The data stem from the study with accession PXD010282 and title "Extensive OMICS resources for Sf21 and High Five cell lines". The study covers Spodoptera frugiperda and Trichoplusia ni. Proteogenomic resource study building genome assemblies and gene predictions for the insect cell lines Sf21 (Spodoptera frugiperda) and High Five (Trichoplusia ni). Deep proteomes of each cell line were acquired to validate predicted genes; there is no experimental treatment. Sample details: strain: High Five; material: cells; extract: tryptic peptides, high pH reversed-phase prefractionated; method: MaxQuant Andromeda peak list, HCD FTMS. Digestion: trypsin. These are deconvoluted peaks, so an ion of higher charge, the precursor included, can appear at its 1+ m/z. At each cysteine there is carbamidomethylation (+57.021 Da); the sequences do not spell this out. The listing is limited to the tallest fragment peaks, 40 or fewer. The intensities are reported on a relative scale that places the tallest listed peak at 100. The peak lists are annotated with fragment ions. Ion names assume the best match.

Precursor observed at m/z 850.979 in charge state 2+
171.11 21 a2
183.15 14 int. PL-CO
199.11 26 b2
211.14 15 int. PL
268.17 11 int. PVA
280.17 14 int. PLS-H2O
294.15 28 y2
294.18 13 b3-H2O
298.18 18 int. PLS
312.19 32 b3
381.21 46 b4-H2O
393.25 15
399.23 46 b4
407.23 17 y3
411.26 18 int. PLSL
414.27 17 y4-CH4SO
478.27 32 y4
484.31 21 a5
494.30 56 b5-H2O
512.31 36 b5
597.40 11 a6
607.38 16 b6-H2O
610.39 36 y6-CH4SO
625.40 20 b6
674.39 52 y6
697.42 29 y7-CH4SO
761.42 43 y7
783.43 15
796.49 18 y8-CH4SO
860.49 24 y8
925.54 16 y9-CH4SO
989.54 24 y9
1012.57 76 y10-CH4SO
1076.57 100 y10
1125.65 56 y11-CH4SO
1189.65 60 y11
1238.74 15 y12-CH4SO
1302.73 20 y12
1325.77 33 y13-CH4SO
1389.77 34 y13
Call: TPLSLISEVSPVALM(+15.99)K (secure)
PTMs: oxidation on M15
Formula: C76H133N17O24S
Theoretical neutral mass: 1699.9430 Da
Bonds covered: 12 of 15
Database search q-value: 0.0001
From protein: Xaa-Pro aminopeptidase ApepP isoform X1 (LOC113508972, A0A7E5X445)
Protein positions: 352-367
Order not shown by the fragments: T1-P2, P11-V12, M15-K16